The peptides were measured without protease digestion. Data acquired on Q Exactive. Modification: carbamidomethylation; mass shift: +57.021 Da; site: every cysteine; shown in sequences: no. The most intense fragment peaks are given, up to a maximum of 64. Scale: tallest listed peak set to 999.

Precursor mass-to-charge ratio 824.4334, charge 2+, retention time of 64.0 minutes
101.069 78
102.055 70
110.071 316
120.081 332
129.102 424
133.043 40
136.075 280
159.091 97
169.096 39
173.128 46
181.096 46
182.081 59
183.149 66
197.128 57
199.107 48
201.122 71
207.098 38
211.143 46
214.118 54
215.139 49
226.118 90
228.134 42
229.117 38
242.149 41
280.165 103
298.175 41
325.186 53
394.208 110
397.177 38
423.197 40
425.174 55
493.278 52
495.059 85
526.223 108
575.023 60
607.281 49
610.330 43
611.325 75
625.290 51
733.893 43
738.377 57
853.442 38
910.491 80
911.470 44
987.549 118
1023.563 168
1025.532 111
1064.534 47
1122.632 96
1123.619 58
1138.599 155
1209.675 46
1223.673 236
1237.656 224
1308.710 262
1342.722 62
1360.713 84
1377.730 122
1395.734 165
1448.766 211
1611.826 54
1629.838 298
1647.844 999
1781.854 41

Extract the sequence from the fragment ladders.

The precursor ion (m/z 824.4334, charge 2+) has a neutral mass of 1646.852 Da.

y-ion ladder, read starting at the C-terminus, from H2O plus a proton (19.018):
y1 182.081: +163.063 = Y
y(n) 910.491: +728.410 = unidentified residues
y(n) 1023.563: +113.072 = L/I
y(n) 1122.632: +99.069 = V
y(n) 1223.673: +101.041 = T
y(n) 1360.713: +137.040 = H
How far from the last y ion to MH+? 287.15 = a gap that could be M + R, or T + W

b series read N-terminus first; origin at a proton (1.007):
b(n) 425.174: +424.167 = unidentified residues
b(n) 526.223: +101.049 = T
b(n) 625.290: +99.067 = V
b(n) 738.377: +113.087 = L/I
b(n) 1025.532: +287.155 = a gap that could be M + R
b(n) 1138.599: +113.067 = L/I
b(n) 1237.656: +99.057 = V
b(n) 1308.710: +71.054 = A
b(n) 1395.734: +87.024 = S
Step from the final b ion to the whole peptide (MH+ - H2O): 234.11 = a gap that could be A + Y, or F + S, or H + P

Joining the ladders at b 1395.734 and y 182.081: 71.05 = A

So far the sequence reads <gap 287.15>HTVL<gap 287.155>LVASAY, with masses in place of the unread parts. L is written for L/I.

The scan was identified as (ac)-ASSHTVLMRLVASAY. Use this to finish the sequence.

(ac)-ASS accounts for the 287.15 gap (calc. 287.112).
MR accounts for the 287.155 gap (calc. 287.142).
Calculated mass 1646.845 Da; observed 1646.852 Da.

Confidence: 99%
Fragment matches:
immonium H 110.071
immonium Y 136.075
int(TV-CO) 173.128
y1 182.081
int(TV) 201.122
b4 425.174
b5 526.223
b6-H2O 607.281
b11-H2O^2 610.330
b6 625.290
b14^2 733.893
b7 738.377
y8 910.491
y9 1023.563
b9 1025.532
y10 1122.632
b10 1138.599
a11 1209.675
y11 1223.673
b11 1237.656
b12 1308.710
y12-H2O 1342.722
y12 1360.713
b13-H2O 1377.730
b13 1395.734
b14-H2O 1448.766
precursor 1647.844